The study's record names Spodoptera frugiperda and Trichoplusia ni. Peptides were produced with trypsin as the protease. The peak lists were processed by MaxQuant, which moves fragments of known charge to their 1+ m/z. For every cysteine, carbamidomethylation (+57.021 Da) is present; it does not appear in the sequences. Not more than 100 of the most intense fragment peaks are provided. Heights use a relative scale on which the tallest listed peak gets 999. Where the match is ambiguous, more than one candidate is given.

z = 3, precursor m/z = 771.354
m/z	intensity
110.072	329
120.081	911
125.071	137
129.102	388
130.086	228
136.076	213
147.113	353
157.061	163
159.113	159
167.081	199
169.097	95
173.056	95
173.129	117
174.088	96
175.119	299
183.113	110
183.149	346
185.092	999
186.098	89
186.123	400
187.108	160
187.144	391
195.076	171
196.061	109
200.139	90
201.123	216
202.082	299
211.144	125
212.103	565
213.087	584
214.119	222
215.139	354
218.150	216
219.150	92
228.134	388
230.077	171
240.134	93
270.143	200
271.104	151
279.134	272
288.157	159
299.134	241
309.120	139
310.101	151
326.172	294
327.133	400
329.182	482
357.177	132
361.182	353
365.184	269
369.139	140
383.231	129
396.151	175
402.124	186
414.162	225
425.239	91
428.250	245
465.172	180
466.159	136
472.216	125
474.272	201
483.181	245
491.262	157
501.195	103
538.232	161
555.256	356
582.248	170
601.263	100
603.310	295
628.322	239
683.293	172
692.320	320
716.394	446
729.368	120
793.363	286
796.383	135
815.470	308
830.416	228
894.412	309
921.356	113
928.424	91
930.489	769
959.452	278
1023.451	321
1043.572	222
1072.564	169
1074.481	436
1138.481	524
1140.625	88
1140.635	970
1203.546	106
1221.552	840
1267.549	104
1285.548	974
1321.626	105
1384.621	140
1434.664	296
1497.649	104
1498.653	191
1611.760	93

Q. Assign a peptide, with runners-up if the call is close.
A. DPNSSVTLNVFDETTHW[Trp->Kynurenin]M[Oxidation]AK
ID confidence: 90%
Lower-ranked matches: none in contention

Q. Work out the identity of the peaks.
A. H immonium (110.072), F immonium (120.081), y1-H2O (129.102), y1-NH3 (130.086), y1 (147.113), internal-SV-CO (159.113), internal-SV-H2O (169.097), internal-NS-CO (174.088), a2 (185.092), internal-NV-CO (186.123), internal-SV (187.108), internal-TL-CO (187.144), b2-H2O (195.076), y2-H2O (200.139), y2-NH3 (201.123), internal-NS (202.082), internal-PN (212.103), b2 (213.087), internal-NV (214.119), internal-TL (215.139), y2 (218.150), internal-LN (228.134), internal-SVT-H2O (270.143), internal-SVT (288.157), a3 (299.134), b3-H2O (309.120), b3-NH3 (310.101), b3 (327.133), internal-TLN (329.182), y3 (365.184), b4-H2O (396.151), b4 (414.162), internal-VTLN (428.250), internal-LNVF (474.272), b5-H2O (483.181), y4-CH4SO (491.262), b5 (501.195), y4-NH3 (538.232), y4 (555.256), b6-H2O (582.248), y5-CH4SO (628.322), b7-H2O (683.293), y5 (692.320), y6-CH4SO (729.368), y6 (793.363), b8-H2O (796.383), y7-CH4SO (830.416), y7 (894.412), b9 (928.424), y8-CH4SO (959.452), y8 (1023.451), b19-H2O(2+) (1074.481), y9 (1138.481), y10-CH4SO (1221.552), y10-H2O (1267.549), y10 (1285.548), y11 (1384.621), y12-CH4SO (1434.664), y12 (1498.653), y13 (1611.760)